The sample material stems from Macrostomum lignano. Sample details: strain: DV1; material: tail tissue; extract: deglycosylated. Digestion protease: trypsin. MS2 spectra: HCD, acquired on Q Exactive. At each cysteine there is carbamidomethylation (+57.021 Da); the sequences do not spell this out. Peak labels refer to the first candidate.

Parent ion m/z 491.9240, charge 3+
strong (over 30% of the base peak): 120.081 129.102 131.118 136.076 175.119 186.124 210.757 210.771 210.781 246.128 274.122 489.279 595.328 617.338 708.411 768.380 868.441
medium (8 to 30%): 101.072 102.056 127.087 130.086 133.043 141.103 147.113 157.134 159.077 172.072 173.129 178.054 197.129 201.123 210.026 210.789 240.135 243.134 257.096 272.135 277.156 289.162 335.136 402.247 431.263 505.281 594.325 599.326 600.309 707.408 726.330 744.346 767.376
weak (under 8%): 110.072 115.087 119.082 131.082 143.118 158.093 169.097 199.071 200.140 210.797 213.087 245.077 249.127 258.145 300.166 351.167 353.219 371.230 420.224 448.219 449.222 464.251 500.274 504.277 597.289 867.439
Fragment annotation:
| m/z | ion |
|---|---|
| 175.119 | y1 +R |
| 289.162 | y2 +N |
| 402.247 | y3 +I |
| 489.279 | y4 +S |
| 617.338 | y5 +Q |
| 258.145 | b2 +EK |
| 371.230 | b3 +L |
| 500.274 | b4 +E |
| 744.346 | b6 +DE |
| 158.093 | y1-NH3 |
| 272.135 | y2-NH3 |
| 599.326 | y5-H2O |
| 600.309 | y5-NH3 |
| 300.166 | y5-H2O²⁺ |
| 240.135 | b2-H2O |
| 353.219 | b3-H2O |
| 597.289 | b5-H2O |
| 726.330 | b6-H2O |
| 102.056 | a1 |
| 101.072 | imm Q |
Ranked matches:
1. EKLEDELQSINR 99%
Elemental formula: C61H104N18O24; Mass error: +2.1 ppm; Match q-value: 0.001; Order not fixed by the main ion series: E1-K2, D5-E6